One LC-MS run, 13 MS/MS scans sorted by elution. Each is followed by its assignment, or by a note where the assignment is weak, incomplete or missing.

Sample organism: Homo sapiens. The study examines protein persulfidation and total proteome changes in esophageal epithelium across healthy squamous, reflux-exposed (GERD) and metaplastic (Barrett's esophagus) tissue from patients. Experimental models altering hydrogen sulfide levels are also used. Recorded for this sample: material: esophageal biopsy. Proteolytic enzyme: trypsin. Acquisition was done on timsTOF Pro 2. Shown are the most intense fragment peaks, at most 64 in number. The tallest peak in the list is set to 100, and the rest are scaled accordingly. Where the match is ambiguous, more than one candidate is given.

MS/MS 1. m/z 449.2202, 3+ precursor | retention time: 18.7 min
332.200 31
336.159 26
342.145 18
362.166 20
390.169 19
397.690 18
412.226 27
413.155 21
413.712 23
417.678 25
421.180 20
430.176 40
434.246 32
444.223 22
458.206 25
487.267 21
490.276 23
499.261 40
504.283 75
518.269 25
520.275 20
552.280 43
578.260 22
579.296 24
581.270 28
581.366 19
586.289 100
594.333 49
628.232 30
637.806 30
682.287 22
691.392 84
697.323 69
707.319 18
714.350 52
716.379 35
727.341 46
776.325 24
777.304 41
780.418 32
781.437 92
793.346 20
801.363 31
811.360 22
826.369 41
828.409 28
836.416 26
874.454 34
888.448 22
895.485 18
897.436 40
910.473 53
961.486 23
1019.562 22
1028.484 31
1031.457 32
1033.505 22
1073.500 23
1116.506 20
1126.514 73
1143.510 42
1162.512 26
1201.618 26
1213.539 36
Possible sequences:
1. AIEGFNQSSHQK 99%
Precursor mass error: -2.6 ppm
Bond coverage: 7 of 11
Measured neutral mass: 1344.639 Da
Fragment ions: 586.289 is y5; 697.323 is y6-NH3; 714.350 is y6; 1143.510 is y10-H2O; 499.261 is y4; 637.806 is y11 2+; 828.409 is y7; 581.270 is y10 2+; 412.226 is y3; 518.269 is b5; 811.360 is y7-NH3

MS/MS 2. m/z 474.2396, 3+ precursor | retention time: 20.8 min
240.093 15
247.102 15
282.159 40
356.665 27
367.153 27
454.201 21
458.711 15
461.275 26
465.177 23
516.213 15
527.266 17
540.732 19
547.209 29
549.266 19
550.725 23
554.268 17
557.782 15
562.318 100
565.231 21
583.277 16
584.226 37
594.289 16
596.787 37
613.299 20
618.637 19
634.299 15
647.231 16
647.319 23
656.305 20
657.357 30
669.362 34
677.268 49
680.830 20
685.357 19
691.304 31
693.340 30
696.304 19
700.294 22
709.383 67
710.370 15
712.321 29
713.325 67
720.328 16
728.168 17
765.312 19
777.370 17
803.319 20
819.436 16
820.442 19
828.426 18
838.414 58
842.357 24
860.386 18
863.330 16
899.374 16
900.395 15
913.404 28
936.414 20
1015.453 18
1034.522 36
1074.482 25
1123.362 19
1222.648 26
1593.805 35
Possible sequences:
1. KTHSEEFTNSLK 90%
Precursor mass error: -1.7 ppm
Bond coverage: 5 of 11
Measured neutral mass: 1419.697 Da
Fragment ions: 562.318 is y5; 709.383 is y6; 838.414 is y7; 712.321 is b6; 356.665 is b6 2+; 461.275 is y4; 1074.482 is b9; 842.357 is b7-NH3; 583.277 is b5

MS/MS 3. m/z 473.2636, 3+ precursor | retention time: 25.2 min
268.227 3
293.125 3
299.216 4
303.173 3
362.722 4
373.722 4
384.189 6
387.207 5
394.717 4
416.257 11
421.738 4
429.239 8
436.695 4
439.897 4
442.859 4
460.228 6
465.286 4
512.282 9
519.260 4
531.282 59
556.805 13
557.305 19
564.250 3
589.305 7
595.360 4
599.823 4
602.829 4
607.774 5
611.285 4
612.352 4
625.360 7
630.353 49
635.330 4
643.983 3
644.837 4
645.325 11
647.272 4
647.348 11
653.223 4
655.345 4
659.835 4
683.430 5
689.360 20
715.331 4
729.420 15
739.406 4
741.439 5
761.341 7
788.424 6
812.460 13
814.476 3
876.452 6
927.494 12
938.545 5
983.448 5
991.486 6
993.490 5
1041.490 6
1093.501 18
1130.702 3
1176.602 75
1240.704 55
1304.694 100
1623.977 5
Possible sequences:
1. LKGKDM[+15.9949]VVDIQR 99%
Precursor mass error: -4.9 ppm
Bond coverage: 9 of 11
Measured neutral mass: 1416.769 Da
Fragment ions: 1304.694 is y11; 1176.602 is y10; 531.282 is y4; 630.353 is y5; 689.360 is b6; 729.420 is y6; 812.460 is y7-CH4SO; 416.257 is y3; 429.239 is internal KGKD; 625.360 is b6-CH4SO; 788.424 is b7; 991.486 is y8; 876.452 is y7; 394.717 is b7 2+; 612.352 is y5-H2O; 303.173 is y2

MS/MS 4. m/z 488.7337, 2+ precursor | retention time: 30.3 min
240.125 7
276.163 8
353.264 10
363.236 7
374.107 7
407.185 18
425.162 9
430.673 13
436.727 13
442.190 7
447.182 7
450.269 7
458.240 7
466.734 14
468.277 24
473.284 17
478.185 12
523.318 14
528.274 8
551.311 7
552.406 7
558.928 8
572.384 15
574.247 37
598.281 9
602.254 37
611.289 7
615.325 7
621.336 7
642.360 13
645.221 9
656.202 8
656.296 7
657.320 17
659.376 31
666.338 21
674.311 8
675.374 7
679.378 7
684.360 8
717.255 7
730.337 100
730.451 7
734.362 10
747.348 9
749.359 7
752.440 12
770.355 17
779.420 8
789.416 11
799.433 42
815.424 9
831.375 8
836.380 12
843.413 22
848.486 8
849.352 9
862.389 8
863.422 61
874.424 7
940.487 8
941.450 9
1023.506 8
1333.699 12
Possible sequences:
1. KLPEM[+15.9949]DID 95%
Precursor mass error: -5.6 ppm
Bond coverage: 4 of 7
Measured neutral mass: 975.453 Da
Fragment ions: 730.337 is b6; 468.277 is b4; 843.413 is b7; 598.281 is b5-NH3; 450.269 is b4-H2O; 615.325 is b5

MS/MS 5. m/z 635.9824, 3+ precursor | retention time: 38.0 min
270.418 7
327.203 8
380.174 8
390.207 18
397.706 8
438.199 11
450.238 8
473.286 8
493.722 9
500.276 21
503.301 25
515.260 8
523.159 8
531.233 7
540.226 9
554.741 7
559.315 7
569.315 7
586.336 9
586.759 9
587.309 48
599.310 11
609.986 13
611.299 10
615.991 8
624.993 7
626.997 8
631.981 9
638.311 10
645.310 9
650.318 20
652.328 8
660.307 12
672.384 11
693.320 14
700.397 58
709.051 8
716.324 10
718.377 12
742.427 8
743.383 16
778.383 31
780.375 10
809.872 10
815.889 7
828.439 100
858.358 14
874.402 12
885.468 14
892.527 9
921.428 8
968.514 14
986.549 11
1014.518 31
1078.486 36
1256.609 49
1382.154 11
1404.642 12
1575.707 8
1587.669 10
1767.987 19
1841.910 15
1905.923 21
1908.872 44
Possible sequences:
1. TRLESLQGENQM[+15.9949]LQSR 99%
Precursor mass error: -6.3 ppm
Bond coverage: 10 of 15
Measured neutral mass: 1904.925 Da
Fragment ions: 828.439 is b7; 700.397 is b6; 1256.609 is b11; 587.309 is b5; 1078.486 is y9; 778.383 is y6; 1014.518 is b9; 503.301 is y4; 500.276 is b4; 1905.923 is precursor; 650.318 is y5; 390.207 is y3; 885.468 is b8; 693.320 is b12-H2O 2+; 660.307 is y11 2+; 874.402 is y7-H2O; 438.199 is y7-NH3 2+; 559.315 is a5; 815.889 is y14-H2O 2+; 531.233 is y9-NH3 2+; 569.315 is b5-H2O

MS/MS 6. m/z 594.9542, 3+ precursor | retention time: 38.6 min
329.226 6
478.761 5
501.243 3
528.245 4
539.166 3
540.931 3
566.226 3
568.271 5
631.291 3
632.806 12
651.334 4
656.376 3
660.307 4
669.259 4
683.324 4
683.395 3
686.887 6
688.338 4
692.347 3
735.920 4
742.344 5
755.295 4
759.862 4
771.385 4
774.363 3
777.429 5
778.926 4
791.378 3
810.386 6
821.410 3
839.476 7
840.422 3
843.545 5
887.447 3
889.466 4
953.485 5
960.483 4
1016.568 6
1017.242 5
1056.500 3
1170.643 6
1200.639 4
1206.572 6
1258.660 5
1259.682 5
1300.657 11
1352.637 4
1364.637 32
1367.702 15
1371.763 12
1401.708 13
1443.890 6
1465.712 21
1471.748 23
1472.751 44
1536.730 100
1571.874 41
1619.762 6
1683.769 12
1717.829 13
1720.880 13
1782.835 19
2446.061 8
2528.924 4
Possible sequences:
1. VM[+15.9949]ATTGGTNLRDDIM[+15.9949]R 90%
Precursor mass error: +0.4 ppm
Bond coverage: 5 of 15
Measured neutral mass: 1781.841 Da
Fragment ions: 1536.730 is y14; 1364.637 is y12; 1465.712 is y13; 1782.835 is precursor; 1683.769 is y15; 1300.657 is y12-CH4SO; 1619.762 is y15-CH4SO; 1206.572 is y10; 759.862 is y14-H2O 2+

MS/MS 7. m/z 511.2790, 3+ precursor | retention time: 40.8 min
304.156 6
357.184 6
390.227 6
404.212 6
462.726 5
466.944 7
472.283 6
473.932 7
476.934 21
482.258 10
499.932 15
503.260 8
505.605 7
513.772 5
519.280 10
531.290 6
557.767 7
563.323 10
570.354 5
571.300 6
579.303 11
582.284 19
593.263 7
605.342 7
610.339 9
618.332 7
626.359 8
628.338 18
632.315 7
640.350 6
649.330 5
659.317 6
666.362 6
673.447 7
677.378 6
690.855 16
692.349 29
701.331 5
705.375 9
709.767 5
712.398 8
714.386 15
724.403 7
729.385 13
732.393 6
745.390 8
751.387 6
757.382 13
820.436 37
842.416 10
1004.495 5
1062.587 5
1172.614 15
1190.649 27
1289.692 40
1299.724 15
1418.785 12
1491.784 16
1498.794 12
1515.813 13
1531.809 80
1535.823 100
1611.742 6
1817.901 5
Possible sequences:
1. NKVEQLKEELSSK 90%
Precursor mass error: -6.6 ppm
Bond coverage: 5 of 12
Measured neutral mass: 1530.815 Da
Fragment ions: 1289.692 is y11; 820.436 is y7; 692.349 is y6; 1190.649 is y10; 582.284 is b5-NH3; 1172.614 is y10-H2O; 712.398 is b6; 505.605 is precursor-NH3 3+; 531.290 is y9 2+; 304.156 is y3-NH3

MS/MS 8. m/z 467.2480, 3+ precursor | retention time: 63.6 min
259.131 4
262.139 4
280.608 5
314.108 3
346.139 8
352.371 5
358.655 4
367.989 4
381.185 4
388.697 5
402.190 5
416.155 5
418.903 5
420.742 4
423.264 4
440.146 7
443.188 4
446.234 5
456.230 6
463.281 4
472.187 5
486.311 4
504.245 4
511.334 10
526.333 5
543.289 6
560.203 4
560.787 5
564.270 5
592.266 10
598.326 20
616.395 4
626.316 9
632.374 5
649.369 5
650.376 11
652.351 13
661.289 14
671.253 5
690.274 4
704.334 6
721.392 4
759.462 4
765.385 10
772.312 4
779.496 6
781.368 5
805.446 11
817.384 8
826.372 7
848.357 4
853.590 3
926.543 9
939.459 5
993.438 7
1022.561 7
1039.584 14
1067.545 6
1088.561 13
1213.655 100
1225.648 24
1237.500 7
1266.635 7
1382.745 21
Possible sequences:
1. WSSNFKDFLKK 90%
Precursor mass error: -5.3 ppm
Bond coverage: 4 of 10
Measured neutral mass: 1398.722 Da
Fragment ions: 1213.655 is y10; 598.326 is y10-H2O 2+; 1039.584 is y8; 650.376 is y5; 1022.561 is y8-NH3; 632.374 is y5-H2O; 848.357 is b7-NH3; 463.281 is y7 2+

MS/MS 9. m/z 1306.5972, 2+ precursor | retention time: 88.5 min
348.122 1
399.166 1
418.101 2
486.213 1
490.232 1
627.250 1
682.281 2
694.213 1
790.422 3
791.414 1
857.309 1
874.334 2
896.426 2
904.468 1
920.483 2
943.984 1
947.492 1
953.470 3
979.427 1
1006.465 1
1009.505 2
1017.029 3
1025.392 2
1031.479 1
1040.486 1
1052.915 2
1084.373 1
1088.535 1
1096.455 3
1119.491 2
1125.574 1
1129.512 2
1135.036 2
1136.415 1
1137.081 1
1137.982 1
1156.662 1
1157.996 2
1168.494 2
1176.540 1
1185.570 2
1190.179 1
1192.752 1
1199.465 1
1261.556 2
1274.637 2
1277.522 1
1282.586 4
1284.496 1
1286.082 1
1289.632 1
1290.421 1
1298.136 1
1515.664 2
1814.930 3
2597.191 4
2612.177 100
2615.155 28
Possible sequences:
1. LENEGSDEDIETDVLYSPQM[+15.9949]ALK 60%
Measured neutral mass: 2611.180 Da
Fragment ions: 2612.177 is precursor; 790.422 is y7; 953.470 is y8; 874.334 is b8; 1119.491 is y20-H2O 2+; 857.309 is b8-NH3; 486.213 is b4; 1176.540 is y21-H2O 2+

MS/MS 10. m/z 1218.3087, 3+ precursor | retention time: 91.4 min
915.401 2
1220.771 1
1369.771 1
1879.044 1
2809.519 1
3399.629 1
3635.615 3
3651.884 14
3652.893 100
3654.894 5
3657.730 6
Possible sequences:
1. TDDDVIGQAPAEASPPPIAPKPVTIPASQVSTQNLK 60%
Measured neutral mass: 3651.904 Da
Fragment ions: 3652.893 is precursor; 915.401 is b9; 1369.771 is y27 2+; 1879.044 is y18; 2809.519 is y28

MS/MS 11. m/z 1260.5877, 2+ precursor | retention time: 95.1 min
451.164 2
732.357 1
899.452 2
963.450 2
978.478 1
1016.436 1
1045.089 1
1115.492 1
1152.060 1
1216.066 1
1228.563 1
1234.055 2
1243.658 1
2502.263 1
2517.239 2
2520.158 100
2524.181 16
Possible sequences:
1. EYFGGFGEVESIELPM[+15.9949]DNKTNK 60%
Measured neutral mass: 2519.161 Da
Fragment ions: 2520.158 is precursor; 899.452 is y8-CH4SO; 963.450 is y8

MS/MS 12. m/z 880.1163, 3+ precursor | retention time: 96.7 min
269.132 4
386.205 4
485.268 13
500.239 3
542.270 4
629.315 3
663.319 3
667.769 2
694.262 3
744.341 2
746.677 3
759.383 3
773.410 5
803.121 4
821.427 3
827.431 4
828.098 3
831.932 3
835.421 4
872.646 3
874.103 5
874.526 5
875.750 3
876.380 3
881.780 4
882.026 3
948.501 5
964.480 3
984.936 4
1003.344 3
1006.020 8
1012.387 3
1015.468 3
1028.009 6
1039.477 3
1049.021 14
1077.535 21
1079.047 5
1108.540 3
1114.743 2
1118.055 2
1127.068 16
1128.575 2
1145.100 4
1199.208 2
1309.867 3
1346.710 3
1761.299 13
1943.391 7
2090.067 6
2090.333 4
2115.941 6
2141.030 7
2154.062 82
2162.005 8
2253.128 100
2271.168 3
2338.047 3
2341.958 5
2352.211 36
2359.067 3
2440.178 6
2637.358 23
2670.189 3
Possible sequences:
1. GTQVVGSDM[+15.9949]TVTVEFTNPLKETLR 90%
Precursor mass error: -1.9 ppm
Bond coverage: 6 of 23
Measured neutral mass: 2637.327 Da
Fragment ions: 2253.128 is y20; 2154.062 is y19; 2352.211 is y21; 1077.535 is y19 2+; 1127.068 is y20 2+; 1049.021 is y18 2+; 485.268 is b5; 2090.067 is y19-CH4SO; 874.103 is precursor-H2O 3+; 386.205 is b4; 629.315 is b7; 1118.055 is y20-H2O 2+; 744.341 is b8

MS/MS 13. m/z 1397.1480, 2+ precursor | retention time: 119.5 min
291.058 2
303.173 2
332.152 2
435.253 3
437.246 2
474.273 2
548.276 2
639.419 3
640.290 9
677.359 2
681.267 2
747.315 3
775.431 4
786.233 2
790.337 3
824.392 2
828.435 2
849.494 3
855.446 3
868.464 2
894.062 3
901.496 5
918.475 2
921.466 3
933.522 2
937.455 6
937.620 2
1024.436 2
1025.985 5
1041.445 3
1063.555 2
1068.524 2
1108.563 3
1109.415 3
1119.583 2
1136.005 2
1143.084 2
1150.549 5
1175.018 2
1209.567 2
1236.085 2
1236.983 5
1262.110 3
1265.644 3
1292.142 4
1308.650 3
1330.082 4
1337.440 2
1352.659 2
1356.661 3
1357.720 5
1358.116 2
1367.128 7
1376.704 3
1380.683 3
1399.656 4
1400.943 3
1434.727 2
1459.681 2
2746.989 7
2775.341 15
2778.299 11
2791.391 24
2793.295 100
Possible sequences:
1. TTFVNVIASGQFSEDM[+15.9949]IPTVGFNM[+15.9949]R 90%
Precursor mass error: -12.0 ppm
Bond coverage: 6 of 24
Measured neutral mass: 2792.281 Da
Fragment ions: 640.290 is y5; 937.455 is y8; 775.431 is b7; 1265.644 is b12; 933.522 is b9; 1352.659 is b13